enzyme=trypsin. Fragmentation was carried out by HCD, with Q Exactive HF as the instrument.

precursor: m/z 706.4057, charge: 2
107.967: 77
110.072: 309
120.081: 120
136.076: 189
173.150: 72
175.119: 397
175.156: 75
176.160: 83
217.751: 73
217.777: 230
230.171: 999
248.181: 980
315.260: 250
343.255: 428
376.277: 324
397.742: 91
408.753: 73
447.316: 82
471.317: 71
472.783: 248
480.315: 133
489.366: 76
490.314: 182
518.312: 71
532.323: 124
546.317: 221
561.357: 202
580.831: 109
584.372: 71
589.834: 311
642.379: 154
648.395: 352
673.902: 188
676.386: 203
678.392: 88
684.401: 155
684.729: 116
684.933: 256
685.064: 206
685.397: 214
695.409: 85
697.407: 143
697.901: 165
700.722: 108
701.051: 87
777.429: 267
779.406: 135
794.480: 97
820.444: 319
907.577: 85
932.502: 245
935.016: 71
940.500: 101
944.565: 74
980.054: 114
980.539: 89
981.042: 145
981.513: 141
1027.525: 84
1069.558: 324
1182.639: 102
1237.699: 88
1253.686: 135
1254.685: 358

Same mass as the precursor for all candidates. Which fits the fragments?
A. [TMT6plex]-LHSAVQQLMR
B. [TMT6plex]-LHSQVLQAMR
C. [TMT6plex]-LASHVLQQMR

Option B. The matched b and y ions number 6 for A, 10 for B and 4 for C.

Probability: 0.99
Peak labels: 110.072 Imm-H | 175.119 y1 | 230.171 cleaved tag | 315.260 a1 | 343.255 b1 | 397.742 b5^2 | 480.315 b2 | 518.312 b7^2 | 695.409 b4 | 697.407 parent-H2O^2 | 697.901 parent-NH3^2 | 794.480 b5 | 932.502 y8 | 1069.558 y9 | 1237.699 b9